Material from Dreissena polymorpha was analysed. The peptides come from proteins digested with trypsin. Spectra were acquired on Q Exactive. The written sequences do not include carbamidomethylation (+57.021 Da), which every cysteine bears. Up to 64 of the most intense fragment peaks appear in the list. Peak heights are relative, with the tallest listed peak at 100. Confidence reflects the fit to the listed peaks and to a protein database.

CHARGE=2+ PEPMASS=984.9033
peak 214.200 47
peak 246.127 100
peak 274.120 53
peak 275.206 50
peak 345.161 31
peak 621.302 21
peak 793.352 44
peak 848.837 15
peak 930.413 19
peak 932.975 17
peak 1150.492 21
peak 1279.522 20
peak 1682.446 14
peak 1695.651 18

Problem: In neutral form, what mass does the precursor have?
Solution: Evaluating 2 × (m/z − 1.00728) gives 1967.792 Da.

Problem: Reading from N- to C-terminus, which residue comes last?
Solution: It is lysine (K).

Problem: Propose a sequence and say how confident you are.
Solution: CLAGCQEGYHGDACDKK
Confidence: secure
Could also be: none close

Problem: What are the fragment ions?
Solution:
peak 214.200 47 [?]
peak 246.127 100 [a2]
peak 274.120 53 [b2]
peak 275.206 50 [y2]
peak 345.161 31 [b3]
peak 621.302 21 [y5]
peak 793.352 44 [y7]
peak 848.837 15 [?]
peak 930.413 19 [y8]
peak 932.975 17 [?]
peak 1150.492 21 [y10]
peak 1279.522 20 [y11]
peak 1682.446 14 [?]
peak 1695.651 18 [?]

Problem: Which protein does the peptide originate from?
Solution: Uncharacterized protein (DPMN_091589, A0A9D4R041), residues 487 to 503.

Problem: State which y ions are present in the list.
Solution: y2, y5, y7, y8, y10 and y11.

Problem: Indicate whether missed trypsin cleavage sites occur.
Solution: 1 skipped, after K16.

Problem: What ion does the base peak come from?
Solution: The peak at m/z 246.127 is the ion a2, which here means the first 2 residues (CL), charge 1+, minus CO.